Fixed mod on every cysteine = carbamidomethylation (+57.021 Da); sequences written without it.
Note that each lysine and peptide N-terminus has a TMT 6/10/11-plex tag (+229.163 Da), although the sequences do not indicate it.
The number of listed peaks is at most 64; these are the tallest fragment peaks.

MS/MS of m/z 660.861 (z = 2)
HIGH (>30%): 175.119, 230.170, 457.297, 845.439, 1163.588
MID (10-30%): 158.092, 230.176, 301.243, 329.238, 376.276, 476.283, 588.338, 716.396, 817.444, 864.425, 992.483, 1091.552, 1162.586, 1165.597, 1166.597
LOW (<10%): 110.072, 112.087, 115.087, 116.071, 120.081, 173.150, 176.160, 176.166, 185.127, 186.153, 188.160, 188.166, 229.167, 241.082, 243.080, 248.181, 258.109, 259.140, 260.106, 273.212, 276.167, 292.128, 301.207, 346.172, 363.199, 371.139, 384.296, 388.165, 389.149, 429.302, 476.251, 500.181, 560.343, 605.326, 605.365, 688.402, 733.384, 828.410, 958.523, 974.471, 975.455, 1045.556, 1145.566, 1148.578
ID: VQMQELSTR
Confidence: very high
Modified residues: only the fixed ones
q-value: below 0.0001
Measured neutral mass: 1319.707 Da
Peak assignments:
112.087 → R-NH3 immonium
158.092 → y1-NH3
175.119 → y1
230.170 → intact tag
258.109 → internal QE
259.140 → y2-NH3
260.106 → internal QM
276.167 → y2
301.243 → a1
329.238 → b1
346.172 → y3-NH3
363.199 → y3
371.139 → internal MQE-H2O
388.165 → internal QMQ
389.149 → internal MQE
429.302 → a2
457.297 → b2
476.283 → y4
560.343 → a3
588.338 → b3
605.326 → y5
688.402 → a4
716.396 → b4
733.384 → y6
817.444 → a5
828.410 → b5-NH3
845.439 → b5
864.425 → y7
958.523 → b6
974.471 → y8-H2O
975.455 → y8-NH3
992.483 → y8
1045.556 → b7

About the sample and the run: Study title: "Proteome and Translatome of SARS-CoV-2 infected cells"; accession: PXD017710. Sample organism: Homo sapiens. The sample: run type: fraction series; material: cells; fraction: 4. The digestion used trypsin. The mass spectrometer used was Q Exactive HF, with HCD as the fragmentation method.